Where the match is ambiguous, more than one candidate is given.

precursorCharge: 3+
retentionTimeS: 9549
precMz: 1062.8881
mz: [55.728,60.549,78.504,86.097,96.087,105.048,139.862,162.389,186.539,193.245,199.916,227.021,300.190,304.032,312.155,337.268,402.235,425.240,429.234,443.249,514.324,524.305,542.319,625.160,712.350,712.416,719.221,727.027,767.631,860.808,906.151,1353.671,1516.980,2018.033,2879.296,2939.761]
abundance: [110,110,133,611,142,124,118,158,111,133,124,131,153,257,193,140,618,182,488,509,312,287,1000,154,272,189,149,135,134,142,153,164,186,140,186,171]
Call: IESLVPGSLLYVEANIDTITSPAAADGSPGTK - 0.60
Observed mass: 3185.642 Da
Identified fragments: 542.319 [b5], 402.235 [y4], 86.097 [L/I immonium], 443.249 [b4], 429.234 [internal ESLV], 514.324 [a5], 524.305 [b5-H2O], 312.155 [b3-H2O], 425.240 [b4-H2O], 300.190 [internal SLV]

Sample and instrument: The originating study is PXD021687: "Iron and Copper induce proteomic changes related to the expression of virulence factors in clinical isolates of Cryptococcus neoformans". Taxon: Cryptococcus neoformans VNI. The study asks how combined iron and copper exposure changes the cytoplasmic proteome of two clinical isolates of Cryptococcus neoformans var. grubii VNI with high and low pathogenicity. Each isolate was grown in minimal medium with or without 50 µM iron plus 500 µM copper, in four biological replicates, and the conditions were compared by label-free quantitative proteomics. Conditions of this sample: strain: clinical isolate 2807 (VNI); material: cytoplasmic protein extract of yeast cells; medium: minimal medium. Enzymatic digestion was performed using trypsin. Which instrument? Q Exactive HF.